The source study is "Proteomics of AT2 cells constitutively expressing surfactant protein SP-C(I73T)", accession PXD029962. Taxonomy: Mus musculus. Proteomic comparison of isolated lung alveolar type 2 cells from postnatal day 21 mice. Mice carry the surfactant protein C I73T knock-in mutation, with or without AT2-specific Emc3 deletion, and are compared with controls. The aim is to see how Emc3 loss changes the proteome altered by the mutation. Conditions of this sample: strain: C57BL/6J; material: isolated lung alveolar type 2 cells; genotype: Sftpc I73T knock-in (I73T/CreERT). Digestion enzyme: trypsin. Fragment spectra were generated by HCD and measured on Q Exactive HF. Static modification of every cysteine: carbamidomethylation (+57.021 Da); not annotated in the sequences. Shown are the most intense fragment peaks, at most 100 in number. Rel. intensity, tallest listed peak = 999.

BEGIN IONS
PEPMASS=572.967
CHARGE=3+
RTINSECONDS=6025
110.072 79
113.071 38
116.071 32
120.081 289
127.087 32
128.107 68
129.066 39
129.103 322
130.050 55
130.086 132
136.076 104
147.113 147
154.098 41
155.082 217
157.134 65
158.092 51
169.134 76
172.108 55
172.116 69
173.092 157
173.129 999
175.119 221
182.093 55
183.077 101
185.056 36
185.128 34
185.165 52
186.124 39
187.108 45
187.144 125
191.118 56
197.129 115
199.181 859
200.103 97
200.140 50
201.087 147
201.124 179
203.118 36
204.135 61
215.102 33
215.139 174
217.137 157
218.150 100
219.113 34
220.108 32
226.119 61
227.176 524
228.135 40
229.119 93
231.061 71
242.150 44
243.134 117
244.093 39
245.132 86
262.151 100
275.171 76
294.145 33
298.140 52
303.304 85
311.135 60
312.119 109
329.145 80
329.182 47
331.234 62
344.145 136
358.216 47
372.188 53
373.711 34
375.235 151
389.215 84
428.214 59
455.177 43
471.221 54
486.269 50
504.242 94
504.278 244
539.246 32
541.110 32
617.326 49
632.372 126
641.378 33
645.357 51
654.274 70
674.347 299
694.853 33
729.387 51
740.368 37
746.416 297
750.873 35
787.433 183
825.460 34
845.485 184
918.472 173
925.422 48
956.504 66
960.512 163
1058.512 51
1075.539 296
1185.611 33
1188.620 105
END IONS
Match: SLQAELDDVNKELSR
Probability correct: 0.99
Alternative assignments: nothing close
Formula: C71H121N21O28; Intensity explained: 33%; Bonds covered: 12 of 14; Protein: Occludin (Ocln, Q61146); Location: 444-458; Protein's organism: Mus musculus; Order taken from the database: S1-L2, A4-E5
Marked peaks: y1-NH3+ at 158.09 | a2+ at 173.13 | y1+ at 175.12 | b2+ at 201.12 | y2+ at 262.15 | internal-QAE-H2O at 311.14 | internal-QAE at 329.15 | b3+ at 329.18 | internal-LDD at 344.15 | internal-NKE at 372.19 | y6++ at 373.71 | y3+ at 375.24 | y4-H2O+ at 486.27 | y4+ at 504.28 | y5+ at 632.37 | y12++ at 694.85 | y6-NH3+ at 729.39 | y6+ at 746.42 | y7+ at 845.49 | y8+ at 960.51 | y9-NH3+ at 1058.51 | y9+ at 1075.54 | y10+ at 1188.62
Apparently also in the isolation window: LLMLGLDNAGK, charge 2, m/z 572.83; its peaks: y1+ at 147.11 | y2+ at 204.14 | b2+ at 227.18 | y3+ at 275.17 | b3+ at 358.22 | y4+ at 389.22 | y5+ at 504.24 | y6+ at 617.33 | y7+ at 674.35 | y8+ at 787.43 | y9+ at 918.47